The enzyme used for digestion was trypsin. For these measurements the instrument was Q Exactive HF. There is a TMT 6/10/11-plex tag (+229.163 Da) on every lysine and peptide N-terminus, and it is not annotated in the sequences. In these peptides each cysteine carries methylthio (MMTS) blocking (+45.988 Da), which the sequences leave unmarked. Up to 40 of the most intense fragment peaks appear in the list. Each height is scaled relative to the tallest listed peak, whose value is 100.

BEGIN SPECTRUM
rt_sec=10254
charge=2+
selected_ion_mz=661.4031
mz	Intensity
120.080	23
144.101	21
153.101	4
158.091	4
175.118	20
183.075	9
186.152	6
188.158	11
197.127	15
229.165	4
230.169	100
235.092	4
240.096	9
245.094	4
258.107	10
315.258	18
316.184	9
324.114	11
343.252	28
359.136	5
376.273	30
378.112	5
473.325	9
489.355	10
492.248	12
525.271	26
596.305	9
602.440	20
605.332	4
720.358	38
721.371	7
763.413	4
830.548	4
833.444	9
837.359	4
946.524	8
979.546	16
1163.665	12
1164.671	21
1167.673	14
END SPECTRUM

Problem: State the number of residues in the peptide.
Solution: Residues: 7.

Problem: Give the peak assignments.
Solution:
- y1, 376.273
- y2, 489.355
- y3, 602.440
- y5, 830.548
- y6, 979.546
- b1, 343.252
- b2, 492.248
- b3, 605.332
- b4, 720.358
- b5, 833.444
- b6, 946.524
- a1, 315.258
- internal CLD, 378.112
- cleaved tag, 230.169

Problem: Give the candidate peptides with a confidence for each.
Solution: ICLDILK - 98%

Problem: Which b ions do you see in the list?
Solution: b1, b2, b3, b4, b5 and b6.

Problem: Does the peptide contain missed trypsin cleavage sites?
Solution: None were missed.

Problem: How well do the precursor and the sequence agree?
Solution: Theory gives m/z 661.4030; the error is then +0.1 ppm.

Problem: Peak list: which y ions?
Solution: y1, y2, y3, y5 and y6.